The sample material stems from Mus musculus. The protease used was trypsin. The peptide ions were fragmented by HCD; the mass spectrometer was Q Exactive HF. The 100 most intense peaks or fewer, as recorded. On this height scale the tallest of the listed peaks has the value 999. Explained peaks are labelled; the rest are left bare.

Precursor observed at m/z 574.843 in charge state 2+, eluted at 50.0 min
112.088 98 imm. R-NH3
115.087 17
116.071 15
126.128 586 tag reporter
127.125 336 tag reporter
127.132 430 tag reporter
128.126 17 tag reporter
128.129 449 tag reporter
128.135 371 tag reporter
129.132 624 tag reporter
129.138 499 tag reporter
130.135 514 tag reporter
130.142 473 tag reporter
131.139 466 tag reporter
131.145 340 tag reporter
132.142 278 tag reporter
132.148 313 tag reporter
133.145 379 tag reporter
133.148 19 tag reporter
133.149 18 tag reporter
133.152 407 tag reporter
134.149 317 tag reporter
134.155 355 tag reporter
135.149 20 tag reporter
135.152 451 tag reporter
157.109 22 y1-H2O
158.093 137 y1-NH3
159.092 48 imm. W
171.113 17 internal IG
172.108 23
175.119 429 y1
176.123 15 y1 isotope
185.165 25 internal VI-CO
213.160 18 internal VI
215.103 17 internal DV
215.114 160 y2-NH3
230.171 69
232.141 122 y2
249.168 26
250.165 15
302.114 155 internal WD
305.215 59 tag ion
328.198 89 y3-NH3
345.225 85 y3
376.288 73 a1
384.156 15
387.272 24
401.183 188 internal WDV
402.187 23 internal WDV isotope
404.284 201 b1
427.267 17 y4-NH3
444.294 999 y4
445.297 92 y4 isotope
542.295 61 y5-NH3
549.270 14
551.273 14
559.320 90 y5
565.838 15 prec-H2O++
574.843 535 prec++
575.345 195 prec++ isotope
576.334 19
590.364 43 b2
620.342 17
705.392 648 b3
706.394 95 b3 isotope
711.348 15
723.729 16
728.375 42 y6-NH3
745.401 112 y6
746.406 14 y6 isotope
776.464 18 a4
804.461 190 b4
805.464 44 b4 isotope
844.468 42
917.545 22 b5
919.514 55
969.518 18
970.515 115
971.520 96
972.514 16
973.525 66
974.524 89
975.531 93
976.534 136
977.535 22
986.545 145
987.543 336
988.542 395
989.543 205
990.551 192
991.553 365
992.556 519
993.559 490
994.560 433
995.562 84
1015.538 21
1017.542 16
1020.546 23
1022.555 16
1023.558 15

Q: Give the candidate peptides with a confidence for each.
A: [TMTpro]-VWDVIGR
Assignment confidence: high, 99%